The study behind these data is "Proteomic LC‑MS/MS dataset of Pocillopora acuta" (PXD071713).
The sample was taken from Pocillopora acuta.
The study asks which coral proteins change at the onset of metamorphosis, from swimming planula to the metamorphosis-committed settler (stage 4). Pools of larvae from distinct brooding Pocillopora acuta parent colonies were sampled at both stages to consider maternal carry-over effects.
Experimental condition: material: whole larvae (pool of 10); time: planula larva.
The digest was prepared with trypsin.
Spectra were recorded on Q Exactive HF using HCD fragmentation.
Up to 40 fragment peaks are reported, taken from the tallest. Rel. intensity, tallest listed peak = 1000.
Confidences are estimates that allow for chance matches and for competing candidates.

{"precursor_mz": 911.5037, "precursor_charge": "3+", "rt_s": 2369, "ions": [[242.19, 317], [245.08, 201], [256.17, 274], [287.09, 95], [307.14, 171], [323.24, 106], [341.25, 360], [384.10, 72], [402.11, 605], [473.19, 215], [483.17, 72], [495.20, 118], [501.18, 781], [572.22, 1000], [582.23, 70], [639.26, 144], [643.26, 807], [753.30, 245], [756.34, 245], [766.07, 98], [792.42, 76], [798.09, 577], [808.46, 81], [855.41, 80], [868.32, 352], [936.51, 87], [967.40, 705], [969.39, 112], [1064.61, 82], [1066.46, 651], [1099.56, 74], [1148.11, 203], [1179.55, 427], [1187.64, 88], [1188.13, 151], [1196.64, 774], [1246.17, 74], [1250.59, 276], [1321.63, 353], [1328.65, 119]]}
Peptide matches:
* LKVPPSVNQFTQTLDKQTATQLFK | probable, 90%
PTMs: none | Elemental formula: C124H202N32O37 | Mass error: -0.6 ppm | Intensity explained: 26% | Backbone bonds with an ion: 7 of 23 | Residues whose order the peaks leave open: L1-K2, S6-D15, T18-K24
Identified fragments: y21^2 (1196.64); y21^3 (798.09); b3 (341.25); b2 (242.19); y20^2 (1148.11); y21-NH3^2 (1188.13); b3-H2O (323.24); y21-H2O^2 (1187.64); y8 (936.51); y9 (1064.61); y7 (808.46); y22^2 (1246.17); y19^2 (1099.56)